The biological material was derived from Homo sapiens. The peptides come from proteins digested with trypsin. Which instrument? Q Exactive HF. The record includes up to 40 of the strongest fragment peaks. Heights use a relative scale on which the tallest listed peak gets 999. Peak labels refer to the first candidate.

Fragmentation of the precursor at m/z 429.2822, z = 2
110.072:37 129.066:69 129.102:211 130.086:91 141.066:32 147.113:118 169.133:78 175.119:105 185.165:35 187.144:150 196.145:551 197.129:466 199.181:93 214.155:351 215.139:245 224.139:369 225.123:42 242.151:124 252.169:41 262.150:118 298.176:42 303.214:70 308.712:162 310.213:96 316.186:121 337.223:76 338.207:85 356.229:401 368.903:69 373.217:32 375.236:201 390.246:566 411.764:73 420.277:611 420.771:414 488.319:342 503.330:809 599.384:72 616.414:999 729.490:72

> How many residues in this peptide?
Its length is 7 residues.

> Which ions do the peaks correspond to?
147.113 -> y1 | 303.214 -> y2 | 390.246 -> y3 | 503.330 -> y4 | 252.169 -> y4++ | 616.414 -> y5 | 308.712 -> y5++ | 242.151 -> b2 | 356.229 -> b6++ | 129.102 -> y1-H2O | 130.086 -> y1-NH3 | 373.217 -> y3-NH3 | 599.384 -> y5-NH3 | 224.139 -> b2-H2O | 225.123 -> b2-NH3 | 337.223 -> b3-H2O | 338.207 -> b3-NH3 | 214.155 -> a2 | 420.277 -> precursor-H2O++ | 420.771 -> precursor-NH3++

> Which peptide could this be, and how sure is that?
QLLLSRK
Estimated confidence: fairly high
Not ruled out: none found

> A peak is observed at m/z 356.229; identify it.
The signal at m/z 356.229 is annotated b6++: the first 6 residues (QLLLSR), charge 2+.